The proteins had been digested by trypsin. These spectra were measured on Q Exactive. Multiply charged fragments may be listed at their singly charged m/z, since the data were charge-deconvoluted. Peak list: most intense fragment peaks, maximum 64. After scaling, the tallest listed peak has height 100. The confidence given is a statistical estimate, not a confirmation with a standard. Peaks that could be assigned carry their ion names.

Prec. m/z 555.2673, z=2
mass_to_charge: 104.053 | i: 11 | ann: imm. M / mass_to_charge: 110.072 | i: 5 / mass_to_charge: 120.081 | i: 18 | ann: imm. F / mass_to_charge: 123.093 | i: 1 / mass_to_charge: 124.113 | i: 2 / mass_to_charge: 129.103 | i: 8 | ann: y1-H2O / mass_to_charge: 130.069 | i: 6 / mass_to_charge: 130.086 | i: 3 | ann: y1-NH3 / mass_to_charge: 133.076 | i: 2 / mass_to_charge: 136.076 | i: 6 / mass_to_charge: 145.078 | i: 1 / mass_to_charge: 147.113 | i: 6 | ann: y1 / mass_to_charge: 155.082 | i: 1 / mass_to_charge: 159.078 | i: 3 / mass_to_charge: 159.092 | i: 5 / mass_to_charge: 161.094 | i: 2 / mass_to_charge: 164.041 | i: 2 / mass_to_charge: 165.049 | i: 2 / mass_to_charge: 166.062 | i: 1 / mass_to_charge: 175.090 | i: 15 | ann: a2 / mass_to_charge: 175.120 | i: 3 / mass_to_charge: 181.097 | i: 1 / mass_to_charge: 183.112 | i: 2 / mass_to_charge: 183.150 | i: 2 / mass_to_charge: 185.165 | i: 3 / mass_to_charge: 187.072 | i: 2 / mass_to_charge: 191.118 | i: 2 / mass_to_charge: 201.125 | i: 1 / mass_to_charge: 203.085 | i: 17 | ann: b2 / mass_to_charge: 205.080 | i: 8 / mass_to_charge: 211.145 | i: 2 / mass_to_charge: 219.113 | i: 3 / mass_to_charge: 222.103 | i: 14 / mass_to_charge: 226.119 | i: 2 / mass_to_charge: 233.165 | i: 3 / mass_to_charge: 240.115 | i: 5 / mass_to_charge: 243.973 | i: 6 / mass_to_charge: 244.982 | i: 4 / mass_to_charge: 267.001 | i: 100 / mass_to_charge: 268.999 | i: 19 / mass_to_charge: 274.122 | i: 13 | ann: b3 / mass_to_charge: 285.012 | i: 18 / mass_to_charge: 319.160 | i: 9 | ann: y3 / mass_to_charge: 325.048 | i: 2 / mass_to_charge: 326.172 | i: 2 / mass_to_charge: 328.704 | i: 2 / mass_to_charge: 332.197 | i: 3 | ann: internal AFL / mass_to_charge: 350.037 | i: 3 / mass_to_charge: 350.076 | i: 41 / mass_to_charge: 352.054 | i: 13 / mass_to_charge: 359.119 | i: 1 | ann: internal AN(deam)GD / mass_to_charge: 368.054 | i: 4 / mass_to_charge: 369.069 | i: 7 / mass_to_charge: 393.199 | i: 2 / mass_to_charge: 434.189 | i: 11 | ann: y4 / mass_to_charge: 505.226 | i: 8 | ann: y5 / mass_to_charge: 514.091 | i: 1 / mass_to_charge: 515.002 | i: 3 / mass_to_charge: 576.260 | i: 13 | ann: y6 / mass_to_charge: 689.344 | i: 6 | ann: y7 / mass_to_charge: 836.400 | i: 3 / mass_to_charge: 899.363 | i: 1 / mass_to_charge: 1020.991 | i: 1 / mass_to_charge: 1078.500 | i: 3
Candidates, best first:
#1 MAAFLAAN(deam)GDK (secure, 99%)
Chemical formula: C48H76N12O16S
Calculated mass: 1108.5223 Da
Precursor mass error: -2.0 ppm
Matched intensity: 30%
Cleavages seen: 8 of 10
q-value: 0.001
Observed mass: 1108.520 Da
Residues whose order the peaks leave open: M1-A2, G9-D10